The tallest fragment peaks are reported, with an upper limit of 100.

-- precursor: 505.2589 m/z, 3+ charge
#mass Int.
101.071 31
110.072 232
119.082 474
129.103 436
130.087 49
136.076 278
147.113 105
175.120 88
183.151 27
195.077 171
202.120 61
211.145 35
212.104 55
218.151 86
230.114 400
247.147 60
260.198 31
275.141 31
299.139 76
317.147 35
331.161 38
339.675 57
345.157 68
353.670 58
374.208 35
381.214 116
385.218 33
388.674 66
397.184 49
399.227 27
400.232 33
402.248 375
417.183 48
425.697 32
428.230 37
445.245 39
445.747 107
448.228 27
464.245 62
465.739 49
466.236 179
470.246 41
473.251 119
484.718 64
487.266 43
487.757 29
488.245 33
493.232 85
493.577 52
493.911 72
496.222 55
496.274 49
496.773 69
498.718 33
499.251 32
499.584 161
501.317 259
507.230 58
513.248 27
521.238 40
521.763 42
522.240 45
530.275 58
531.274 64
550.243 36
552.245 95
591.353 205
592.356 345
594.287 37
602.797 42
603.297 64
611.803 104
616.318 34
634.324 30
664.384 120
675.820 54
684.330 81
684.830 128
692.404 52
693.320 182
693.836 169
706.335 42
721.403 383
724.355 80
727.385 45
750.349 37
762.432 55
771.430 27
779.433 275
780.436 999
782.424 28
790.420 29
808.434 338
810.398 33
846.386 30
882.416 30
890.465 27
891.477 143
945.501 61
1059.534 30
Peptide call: KYYNHSGYVGGLR
Conf.: 99%
Explained intensity: 36%
Bond coverage: 9 of 12
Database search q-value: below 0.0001
Organism: Nitratidesulfovibrio vulgaris
Neutral mass: 1512.755 Da
Order taken from the database: K1-Y2, G10-L12
Annotation: 110.072 [immonium H] | 136.076 [immonium Y] | 175.120 [y1] | 275.141 [b2-NH3] | 345.157 [b5-NH3²⁺] | 353.670 [b5²⁺] | 385.218 [y4-NH3] | 388.674 [b6-NH3²⁺] | 397.184 [b6²⁺] | 402.248 [y4] | 417.183 [b7-NH3²⁺] | 425.697 [b7²⁺] | 464.245 [y9-H2O²⁺] | 473.251 [y9²⁺] | 498.718 [b8-NH3²⁺] | 499.251 [precursor-H2O³⁺] | 499.584 [precursor-NH3³⁺] | 501.317 [y5] | 507.230 [b8²⁺] | 521.763 [y10-NH3²⁺] | 530.275 [y10²⁺] | 552.245 [b4-NH3] | 602.797 [y11-H2O²⁺] | 603.297 [y11-NH3²⁺] | 611.803 [y11²⁺] | 664.384 [y6] | 684.330 [y12-H2O²⁺] | 684.830 [y12-NH3²⁺] | 706.335 [b5] | 721.403 [y7] | 790.420 [y8-H2O] | 808.434 [y8] | 945.501 [y9] | 1059.534 [y10]

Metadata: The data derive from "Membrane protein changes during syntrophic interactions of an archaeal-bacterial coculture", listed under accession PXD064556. Species in the dataset: Nitratidesulfovibrio vulgaris str. Hildenborough and Methanococcus maripaludis S2. Sample conditions: material: whole cells; medium: CCMA medium, anaerobic, 37 °C; time: stationary phase. Protein digestion was performed with trypsin. The spectra come from Orbitrap Exploris 480, and fragmentation was by HCD.